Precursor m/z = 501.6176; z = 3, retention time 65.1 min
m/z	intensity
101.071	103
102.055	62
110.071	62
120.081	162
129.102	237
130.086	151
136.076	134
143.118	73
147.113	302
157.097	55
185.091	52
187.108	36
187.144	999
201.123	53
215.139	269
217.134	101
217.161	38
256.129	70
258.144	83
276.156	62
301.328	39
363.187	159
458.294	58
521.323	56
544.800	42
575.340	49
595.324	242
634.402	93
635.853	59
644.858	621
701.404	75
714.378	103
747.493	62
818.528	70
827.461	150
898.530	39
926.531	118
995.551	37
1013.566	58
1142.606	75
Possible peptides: {"TLVTLREDLVSEK": 0.99}
Molecular formula: C65H115N17O23
Calculated mass: 1501.8352 Da
Mass error: -2.8 ppm
Cleavages seen: 8 of 12
Protein: Girdin (Ccdc88a, Q5SNZ0)
Species: Mus musculus
Assigned peaks: y1 at 147.113; y2 at 276.156; y3 at 363.187; y5 at 575.340; y9^2+ at 544.800; y10^2+ at 595.324; y11^2+ at 644.858; y12^2+ at 701.404; b2 at 215.139; y1-18 at 129.102; y1-17 at 130.086; y2-18 at 258.144; y11-18^2+ at 635.853; a2 at 187.144; VS internal at 187.108; VT internal at 201.123; imm(E) at 102.055

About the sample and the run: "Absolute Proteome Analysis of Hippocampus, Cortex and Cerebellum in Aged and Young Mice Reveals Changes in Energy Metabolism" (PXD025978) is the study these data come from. Source species: Mus musculus. Experimental condition: strain: C57BL/10J; extract: SDS lysate, MED FASP LysC and trypsin digest. Proteins were subjected to digestion with trypsin. Mass spectrometer: Q Exactive HF. Fragmentation method: HCD.